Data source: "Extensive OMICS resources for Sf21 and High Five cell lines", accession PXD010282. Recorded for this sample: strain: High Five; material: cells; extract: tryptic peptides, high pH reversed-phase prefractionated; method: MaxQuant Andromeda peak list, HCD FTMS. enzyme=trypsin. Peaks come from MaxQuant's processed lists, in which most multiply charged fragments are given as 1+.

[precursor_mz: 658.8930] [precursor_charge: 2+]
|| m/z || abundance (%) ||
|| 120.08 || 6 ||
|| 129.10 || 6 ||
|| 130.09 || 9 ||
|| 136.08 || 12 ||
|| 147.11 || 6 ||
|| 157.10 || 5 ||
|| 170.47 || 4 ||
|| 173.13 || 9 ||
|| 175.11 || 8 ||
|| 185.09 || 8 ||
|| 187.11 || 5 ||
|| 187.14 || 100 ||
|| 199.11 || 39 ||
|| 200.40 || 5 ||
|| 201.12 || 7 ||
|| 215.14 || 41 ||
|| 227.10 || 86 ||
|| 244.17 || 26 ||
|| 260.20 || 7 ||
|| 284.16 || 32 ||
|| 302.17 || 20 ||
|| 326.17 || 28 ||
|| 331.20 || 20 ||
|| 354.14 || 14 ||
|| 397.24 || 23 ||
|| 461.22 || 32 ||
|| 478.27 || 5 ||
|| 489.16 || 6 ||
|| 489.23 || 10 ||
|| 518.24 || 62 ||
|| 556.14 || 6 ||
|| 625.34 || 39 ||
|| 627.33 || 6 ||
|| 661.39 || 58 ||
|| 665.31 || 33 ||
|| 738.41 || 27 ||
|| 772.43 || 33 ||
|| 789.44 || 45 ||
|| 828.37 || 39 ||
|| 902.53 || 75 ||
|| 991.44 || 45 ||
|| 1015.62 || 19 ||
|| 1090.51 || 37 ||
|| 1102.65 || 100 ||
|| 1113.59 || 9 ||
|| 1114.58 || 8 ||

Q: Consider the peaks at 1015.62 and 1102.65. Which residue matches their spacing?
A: The observed gap, 87.03, agrees with the residue mass of serine (S), 87.03.

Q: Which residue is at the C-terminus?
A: K (lysine).

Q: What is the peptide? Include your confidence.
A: TLSLLQGGSSILK
Match confidence: 0.99

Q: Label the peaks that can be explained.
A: 147.11 y1 | 260.20 y2 | 661.39 y7 | 331.20 y7++ | 789.44 y8 | 902.53 y9 | 1015.62 y10 | 1102.65 y11 | 215.14 b2 | 302.17 b3 | 129.10 y1-H2O | 130.09 y1-NH3 | 772.43 y8-NH3 | 284.16 b3-H2O | 397.24 b4-H2O | 187.14 a2 | 173.13 int LS-CO | 201.12 int LS

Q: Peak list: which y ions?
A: y1, y2, y7, y8, y9, y10 and y11.

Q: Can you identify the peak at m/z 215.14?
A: The peak at m/z 215.14 comes from b2, that is, the first 2 residues (TL), charge 1+.

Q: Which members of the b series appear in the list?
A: b2 and b3.

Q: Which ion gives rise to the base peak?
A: That peak, m/z 1102.65, is y11: the last 11 residues (SLLQGGSSILK), charge 1+.